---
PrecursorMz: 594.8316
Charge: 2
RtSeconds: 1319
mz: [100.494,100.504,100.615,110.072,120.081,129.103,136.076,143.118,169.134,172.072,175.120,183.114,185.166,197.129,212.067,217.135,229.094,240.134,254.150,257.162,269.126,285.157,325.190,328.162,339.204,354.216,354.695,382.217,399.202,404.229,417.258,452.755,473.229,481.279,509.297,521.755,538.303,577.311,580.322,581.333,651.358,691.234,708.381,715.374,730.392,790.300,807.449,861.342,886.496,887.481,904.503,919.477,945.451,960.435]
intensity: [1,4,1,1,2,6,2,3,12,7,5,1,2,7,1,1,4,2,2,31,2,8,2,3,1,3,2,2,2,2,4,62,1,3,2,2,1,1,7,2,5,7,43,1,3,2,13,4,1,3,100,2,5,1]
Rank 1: GGGLPVGAYGGKR, probability 0.99
Modified residues: none
Formula: C52H85N17O15
Calculated monoisotopic mass: 1187.6411 Da
Explained intensity: 81%
Measured neutral mass: 1187.649 Da
Specificity: one end was not made by the enzyme
Stretches of unproven order: G10-K12
Matched peaks:
y1: 175.120
y4: 417.258
y5: 580.322
y6: 651.358
y7: 708.381
y7^2+: 354.695
y8: 807.449
y8^2+: 404.229
y9: 904.503
y9^2+: 452.755
y10^2+: 509.297
b3: 172.072
b4: 285.157
b6: 481.279
b7: 538.303
y9-17: 887.481
a4: 257.162
int. PV-28: 169.134
int. PV: 197.129
int. PVG: 254.150
int. GGLP: 325.190
imm Y: 136.076

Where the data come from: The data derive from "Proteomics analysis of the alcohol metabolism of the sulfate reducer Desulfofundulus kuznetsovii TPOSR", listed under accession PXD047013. Biological source: Desulfofundulus sp. TPOSR. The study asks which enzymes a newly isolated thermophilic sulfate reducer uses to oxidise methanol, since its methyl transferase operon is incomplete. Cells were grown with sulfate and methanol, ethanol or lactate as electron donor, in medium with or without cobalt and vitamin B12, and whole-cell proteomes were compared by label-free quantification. The digest was prepared with trypsin. Run on Orbitrap Exploris 480, fragmented with HCD.